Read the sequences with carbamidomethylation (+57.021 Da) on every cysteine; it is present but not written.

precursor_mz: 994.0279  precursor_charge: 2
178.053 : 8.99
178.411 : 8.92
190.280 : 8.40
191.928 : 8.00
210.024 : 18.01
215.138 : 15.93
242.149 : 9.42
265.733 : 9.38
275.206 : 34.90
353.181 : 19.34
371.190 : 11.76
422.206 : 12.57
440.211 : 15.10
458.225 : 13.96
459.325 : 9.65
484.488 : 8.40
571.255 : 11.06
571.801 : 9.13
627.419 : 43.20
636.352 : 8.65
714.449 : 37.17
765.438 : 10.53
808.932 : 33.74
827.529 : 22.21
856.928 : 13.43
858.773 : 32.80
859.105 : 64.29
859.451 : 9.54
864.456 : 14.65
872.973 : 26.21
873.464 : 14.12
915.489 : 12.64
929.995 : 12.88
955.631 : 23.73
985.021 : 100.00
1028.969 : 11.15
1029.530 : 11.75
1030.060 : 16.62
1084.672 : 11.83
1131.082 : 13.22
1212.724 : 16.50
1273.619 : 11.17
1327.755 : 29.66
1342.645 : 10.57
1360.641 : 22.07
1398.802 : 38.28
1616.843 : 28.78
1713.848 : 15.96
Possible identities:
- ELQSMADQEKISPAALKK (prob. 99%)
Modified residues: none
Elemental formula: C85H147N23O29S
Calculated mass: 1986.0456 Da
Error: -2.2 ppm
Explained intensity: 66%
Cleavages seen: 13 of 17
Taxon: Homo sapiens
Residues the ladder does not order: E1-L2, P13-A14, A15-L16
Peak assignments: 215.14 = a2; 242.15 = internal LQ; 275.21 = y2; 353.18 = b3-H2O; 371.19 = b3; 440.21 = b4-H2O; 458.23 = b4; 459.33 = y4; 571.26 = b5-H2O; 627.42 = y6; 714.45 = y7; 808.93 = y15++; 827.53 = y8; 856.93 = b16++; 864.46 = y16-NH3++; 872.97 = y16++; 955.63 = y9; 985.02 = prec-H2O++; 1084.67 = y10; 1212.72 = y11; 1273.62 = b11; 1327.76 = y12; 1342.65 = b12-H2O; 1360.64 = b12; 1398.80 = y13; 1616.84 = y15

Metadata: Species in the dataset: Homo sapiens and Mus musculus. Enzyme: trypsin. Instrument used: Q Exactive.